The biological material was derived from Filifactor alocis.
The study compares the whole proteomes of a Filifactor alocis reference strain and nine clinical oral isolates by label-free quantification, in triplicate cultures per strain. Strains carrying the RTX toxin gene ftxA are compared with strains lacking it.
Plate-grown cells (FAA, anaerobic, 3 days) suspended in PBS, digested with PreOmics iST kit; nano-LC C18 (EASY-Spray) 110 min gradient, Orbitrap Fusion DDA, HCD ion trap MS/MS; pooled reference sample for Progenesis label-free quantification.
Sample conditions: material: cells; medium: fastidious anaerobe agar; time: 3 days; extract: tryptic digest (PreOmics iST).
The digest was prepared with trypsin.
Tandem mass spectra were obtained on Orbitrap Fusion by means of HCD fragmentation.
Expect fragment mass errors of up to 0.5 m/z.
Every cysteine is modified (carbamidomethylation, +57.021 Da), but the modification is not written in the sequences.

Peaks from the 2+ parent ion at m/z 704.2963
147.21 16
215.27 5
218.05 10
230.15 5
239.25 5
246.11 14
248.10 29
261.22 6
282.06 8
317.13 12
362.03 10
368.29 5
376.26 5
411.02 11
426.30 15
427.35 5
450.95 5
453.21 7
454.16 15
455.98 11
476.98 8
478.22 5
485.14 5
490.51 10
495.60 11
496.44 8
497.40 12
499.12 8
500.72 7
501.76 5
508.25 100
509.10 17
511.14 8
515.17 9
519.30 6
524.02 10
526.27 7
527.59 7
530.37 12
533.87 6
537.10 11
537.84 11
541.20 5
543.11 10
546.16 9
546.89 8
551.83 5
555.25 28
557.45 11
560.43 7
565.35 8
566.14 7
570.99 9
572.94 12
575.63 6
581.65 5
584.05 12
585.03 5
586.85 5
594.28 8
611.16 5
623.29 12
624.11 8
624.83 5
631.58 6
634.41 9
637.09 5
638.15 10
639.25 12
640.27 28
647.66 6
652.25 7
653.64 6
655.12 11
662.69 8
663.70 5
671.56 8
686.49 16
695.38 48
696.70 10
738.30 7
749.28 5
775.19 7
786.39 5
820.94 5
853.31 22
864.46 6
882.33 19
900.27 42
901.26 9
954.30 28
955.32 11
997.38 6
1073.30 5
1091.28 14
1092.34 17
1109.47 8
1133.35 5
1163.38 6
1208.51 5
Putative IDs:
* NMAHTN[Deamidated]DDPYTK (98%)
Mods: deamidation on N6 | Molecular formula: C58H86N16O23S | Precursor mass error: +0.6 ppm | Explained intensity: 44% | Measured neutral mass: 1406.578 Da | Residues whose order the peaks leave open: N1-M2
Fragment assignments:
y1	147.21
a2	218.05
y2-H2O	230.15
b2	246.11
y2	248.10
b3	317.13
b4	454.16
b9 2+	499.12
y4	508.25
y4 isotope	509.10
b5-H2O	537.10
y9 2+	546.16
b5	555.25
y5	623.29
b6-H2O	652.25
precursor-H2O 2+	695.38
y6	738.30
y7	853.31
b8-H2O	882.33
b8	900.27
b8 isotope	901.26
y8	954.30
y8 isotope	955.32
b9	997.38